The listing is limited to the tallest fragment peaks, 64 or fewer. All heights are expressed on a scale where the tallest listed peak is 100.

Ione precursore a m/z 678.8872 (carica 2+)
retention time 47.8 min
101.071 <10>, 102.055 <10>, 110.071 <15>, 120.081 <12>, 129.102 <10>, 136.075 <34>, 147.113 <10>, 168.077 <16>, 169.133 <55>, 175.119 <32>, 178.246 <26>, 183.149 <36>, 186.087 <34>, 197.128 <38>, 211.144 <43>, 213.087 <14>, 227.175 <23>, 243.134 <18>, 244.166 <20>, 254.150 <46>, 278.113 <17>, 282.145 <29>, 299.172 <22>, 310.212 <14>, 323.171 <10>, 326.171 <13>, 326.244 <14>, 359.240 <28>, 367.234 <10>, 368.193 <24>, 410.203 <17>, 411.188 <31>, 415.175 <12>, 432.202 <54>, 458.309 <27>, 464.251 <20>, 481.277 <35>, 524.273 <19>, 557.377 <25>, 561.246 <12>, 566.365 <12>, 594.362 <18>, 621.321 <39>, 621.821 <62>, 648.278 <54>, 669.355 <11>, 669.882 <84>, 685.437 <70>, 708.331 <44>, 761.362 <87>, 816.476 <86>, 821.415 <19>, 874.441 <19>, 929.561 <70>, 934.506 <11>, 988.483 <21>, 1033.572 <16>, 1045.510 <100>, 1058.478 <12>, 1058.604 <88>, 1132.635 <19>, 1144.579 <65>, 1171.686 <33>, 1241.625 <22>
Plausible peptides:
* QGIELMQVVALR (99%)
Mods: none; Molecular formula: C59H105N17O17S; Monoisotopic mass: 1355.7595 Da; Precursor mass error: +0.3 ppm; Share of listed intensity explained: 37%; Bonds covered: 9 of 11; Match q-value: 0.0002; From protein: Transcription-repair-coupling factor (mfd, A0A2A6EEI1); Measured neutral mass: 1355.760 Da; Order taken from the database: Q1-G2, A10-L11
What each peak is:
- 1058.604: y9
- 816.476: y7
- 669.882: precursor-H2O²⁺
- 929.561: y8
- 685.437: y6
- 186.087: b2
- 1171.686: y10
- 175.119: y1
- 411.188: b4-NH3
- 282.145: b3-NH3
- 359.240: y3
- 458.309: y4
- 557.377: y5
- 299.172: b3
- 524.273: b5-NH3
- 410.203: b4-H2O
- 168.077: b2-H2O
- 101.071: a1
- 102.055: E immonium

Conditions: Species of origin: Prevotella intermedia ATCC 25611 = DSM 20706. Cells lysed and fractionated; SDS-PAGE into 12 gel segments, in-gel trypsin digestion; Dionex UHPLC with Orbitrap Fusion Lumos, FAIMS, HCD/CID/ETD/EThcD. Sample details: strain: ATCC 25611. Proteins were digested with trypsin. Fragmentation by HCD; spectra measured on Orbitrap Fusion Lumos.